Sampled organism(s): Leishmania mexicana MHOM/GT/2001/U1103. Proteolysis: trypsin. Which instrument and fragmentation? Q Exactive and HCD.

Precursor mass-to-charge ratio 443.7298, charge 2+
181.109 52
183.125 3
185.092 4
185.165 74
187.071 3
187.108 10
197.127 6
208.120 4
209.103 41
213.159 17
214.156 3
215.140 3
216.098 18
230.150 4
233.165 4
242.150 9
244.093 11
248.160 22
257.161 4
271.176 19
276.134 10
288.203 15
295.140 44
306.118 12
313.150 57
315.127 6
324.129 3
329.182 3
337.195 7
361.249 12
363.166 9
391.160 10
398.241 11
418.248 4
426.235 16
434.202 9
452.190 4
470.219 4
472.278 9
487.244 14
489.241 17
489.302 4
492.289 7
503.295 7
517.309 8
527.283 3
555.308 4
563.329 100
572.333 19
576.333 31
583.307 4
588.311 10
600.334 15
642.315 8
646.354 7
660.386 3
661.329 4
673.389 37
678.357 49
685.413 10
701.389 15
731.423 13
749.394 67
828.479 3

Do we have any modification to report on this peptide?
Nope.

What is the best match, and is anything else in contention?
1. HADAGFLR (almost certain)

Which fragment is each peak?
563.329 → y5+
749.394 → y7+
181.109 → a2+
678.357 → y6+
209.103 → b2+
271.176 → y2-NH3+
288.203 → y2+
306.118 → b3-H2O+
244.093 → int DAG
276.134 → int AGF
391.160 → int DAGF
492.289 → y4+
315.127 → int ADAG
418.248 → y3-NH3+
661.329 → y6-NH3+
452.190 → b5+
324.129 → b3+

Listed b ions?
b2, b3 and b5.